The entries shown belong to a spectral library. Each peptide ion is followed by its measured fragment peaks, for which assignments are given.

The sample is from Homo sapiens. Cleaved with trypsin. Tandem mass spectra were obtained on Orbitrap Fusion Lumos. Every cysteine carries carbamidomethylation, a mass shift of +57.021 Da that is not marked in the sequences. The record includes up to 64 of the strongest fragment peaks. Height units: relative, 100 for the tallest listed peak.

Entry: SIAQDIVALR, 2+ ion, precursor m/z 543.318
| 110.071 | 5 |,
| 120.081 | 6 |,
| 129.102 | 7 |,
| 130.086 | 3 |,
| 136.076 | 8 |,
| 147.112 | 10 |,
| 159.091 | 3 |,
| 159.113 | 3 |,
| 166.061 | 5 |,
| 169.133 | 4 |,
| 173.128 | 100 | <a2>,
| 175.119 | 9 | <y1>,
| 183.076 | 5 |,
| 183.149 | 5 |,
| 185.165 | 3 |,
| 190.053 | 2 |,
| 197.128 | 4 |,
| 200.103 | 10 | <internal AQ>,
| 201.123 | 34 | <b2>,
| 211.144 | 7 |,
| 219.112 | 2 |,
| 223.155 | 4 |,
| 234.123 | 5 |,
| 244.093 | 3 | <internal QD>,
| 251.103 | 3 |,
| 251.151 | 12 |,
| 260.197 | 4 |,
| 272.162 | 6 | <b3>,
| 284.161 | 3 |,
| 288.203 | 3 | <y2>,
| 298.104 | 2 |,
| 300.170 | 2 |,
| 315.130 | 10 | <internal AQD>,
| 339.239 | 2 |,
| 344.196 | 2 |,
| 357.250 | 54 |,
| 359.241 | 13 | <y3>,
| 384.164 | 6 |,
| 385.190 | 5 |,
| 398.739 | 6 | <y7-18^2>,
| 399.232 | 2 | <y7-17^2>,
| 400.221 | 3 | <b4>,
| 407.229 | 8 |,
| 412.162 | 3 |,
| 434.749 | 2 | <y8-17^2>,
| 458.309 | 19 | <y4>,
| 486.260 | 7 |,
| 515.250 | 3 | <b5>,
| 571.394 | 24 | <y5>,
| 588.321 | 5 |,
| 593.310 | 3 |,
| 604.322 | 6 |,
| 674.410 | 6 |,
| 683.422 | 4 |,
| 686.419 | 53 | <y6>,
| 797.455 | 8 | <y7-17>,
| 814.480 | 32 | <y7>,
| 834.451 | 9 |,
| 842.487 | 3 |,
| 847.474 | 2 |,
| 850.487 | 3 |,
| 868.493 | 5 | <y8-17>,
| 885.517 | 99 | <y8>,
| 897.525 | 2 |
Posterior probability: 0.99